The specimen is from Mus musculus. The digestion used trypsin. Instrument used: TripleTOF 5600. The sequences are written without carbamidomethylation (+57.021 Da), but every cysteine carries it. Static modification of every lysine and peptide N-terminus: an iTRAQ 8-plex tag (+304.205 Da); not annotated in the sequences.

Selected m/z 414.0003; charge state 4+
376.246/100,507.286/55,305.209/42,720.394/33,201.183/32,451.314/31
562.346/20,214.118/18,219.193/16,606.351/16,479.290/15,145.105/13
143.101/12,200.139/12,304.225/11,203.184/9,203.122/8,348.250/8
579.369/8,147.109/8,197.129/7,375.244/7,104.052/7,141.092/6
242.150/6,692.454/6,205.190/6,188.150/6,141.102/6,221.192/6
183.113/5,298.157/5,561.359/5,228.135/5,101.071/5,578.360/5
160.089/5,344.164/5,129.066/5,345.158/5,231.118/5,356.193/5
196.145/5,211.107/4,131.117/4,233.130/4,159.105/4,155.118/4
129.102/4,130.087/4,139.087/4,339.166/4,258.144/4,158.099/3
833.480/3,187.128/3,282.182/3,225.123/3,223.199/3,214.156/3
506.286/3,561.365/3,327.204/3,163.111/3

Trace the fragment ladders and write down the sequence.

With a charge of 4+, the precursor at m/z 414.0003 amounts to 1651.972 Da as a neutral molecule.

y series from the C-terminal end, starting value H2O + H+ (19.018):
y1 451.314: +432.296 = K(+304.21)
y2 579.369: +128.055 = Q
y3 692.454: +113.085 = L/I
Last y ion to whole peptide (MH+): 960.53 = a gap, not read here

The b-ion series, read from the N-terminus, with a start of 1.007 (one proton):
b1 376.246: +375.239 = A with the terminal +304.21
b2 507.286: +131.040 = M
b3 606.351: +99.065 = V
b4 720.394: +114.043 = N
b5 833.480: +113.086 = L/I

The complement of y 692.454 lies 128.05 from b 833.480: Q

The spectrum is assigned to AMVNLQIQK, calculated mass 1651.990 Da. Note that the steps do not separate L from I.

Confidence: almost certain
Peaks accounted for: y1 = 451.314, y2 = 579.369, y3 = 692.454, b1 = 376.246, b2 = 507.286, b3 = 606.351, b4 = 720.394, b5 = 833.480, y2-H2O = 561.359, y2-NH3 = 562.346, a1 = 348.250, a2 = 479.290, a3 = 578.360, internal VN = 214.118, internal LQ = 242.150, internal MVN = 345.158, immonium Q = 101.071, immonium M = 104.052, whole tag = 305.209